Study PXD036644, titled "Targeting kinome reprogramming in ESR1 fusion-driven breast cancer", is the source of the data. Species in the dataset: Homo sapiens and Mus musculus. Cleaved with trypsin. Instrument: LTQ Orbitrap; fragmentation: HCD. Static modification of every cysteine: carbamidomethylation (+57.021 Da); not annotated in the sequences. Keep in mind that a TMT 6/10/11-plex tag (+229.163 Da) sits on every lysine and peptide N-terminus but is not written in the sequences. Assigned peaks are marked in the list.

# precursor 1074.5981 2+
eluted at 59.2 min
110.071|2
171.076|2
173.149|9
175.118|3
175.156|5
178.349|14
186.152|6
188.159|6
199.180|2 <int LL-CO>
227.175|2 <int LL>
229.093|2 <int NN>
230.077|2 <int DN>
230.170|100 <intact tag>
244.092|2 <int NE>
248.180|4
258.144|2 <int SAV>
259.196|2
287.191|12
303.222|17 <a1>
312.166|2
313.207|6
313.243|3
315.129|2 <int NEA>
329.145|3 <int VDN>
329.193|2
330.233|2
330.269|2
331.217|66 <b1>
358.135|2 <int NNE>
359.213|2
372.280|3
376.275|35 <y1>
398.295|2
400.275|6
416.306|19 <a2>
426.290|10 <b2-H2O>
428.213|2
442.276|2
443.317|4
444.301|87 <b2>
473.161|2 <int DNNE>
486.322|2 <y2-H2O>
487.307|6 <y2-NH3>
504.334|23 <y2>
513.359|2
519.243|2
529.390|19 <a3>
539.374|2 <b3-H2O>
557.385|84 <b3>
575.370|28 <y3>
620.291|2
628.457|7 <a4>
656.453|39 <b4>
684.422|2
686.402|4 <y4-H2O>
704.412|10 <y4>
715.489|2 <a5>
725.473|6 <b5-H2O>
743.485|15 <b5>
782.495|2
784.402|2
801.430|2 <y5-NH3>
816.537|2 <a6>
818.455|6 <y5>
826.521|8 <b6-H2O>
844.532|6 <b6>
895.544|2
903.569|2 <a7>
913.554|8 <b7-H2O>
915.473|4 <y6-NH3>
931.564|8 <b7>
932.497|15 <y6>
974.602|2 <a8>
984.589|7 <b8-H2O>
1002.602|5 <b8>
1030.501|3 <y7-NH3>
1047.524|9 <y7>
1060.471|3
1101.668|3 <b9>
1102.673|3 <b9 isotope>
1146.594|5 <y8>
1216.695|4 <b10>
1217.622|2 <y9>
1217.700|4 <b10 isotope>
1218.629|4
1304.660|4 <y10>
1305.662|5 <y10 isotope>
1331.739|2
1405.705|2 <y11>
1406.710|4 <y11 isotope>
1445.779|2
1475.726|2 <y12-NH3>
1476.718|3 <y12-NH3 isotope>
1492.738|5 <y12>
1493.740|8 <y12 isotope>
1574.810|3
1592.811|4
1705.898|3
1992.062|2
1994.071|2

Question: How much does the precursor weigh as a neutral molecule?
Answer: Evaluating 2 × (m/z − 1.00728) gives 2147.182 Da.

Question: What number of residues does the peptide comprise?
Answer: Number of residues: 16.

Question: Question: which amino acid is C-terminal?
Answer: Lysine, i.e. K.

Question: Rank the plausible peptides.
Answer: TLLVSTSAVDNNEAQK
Confidence: 0.99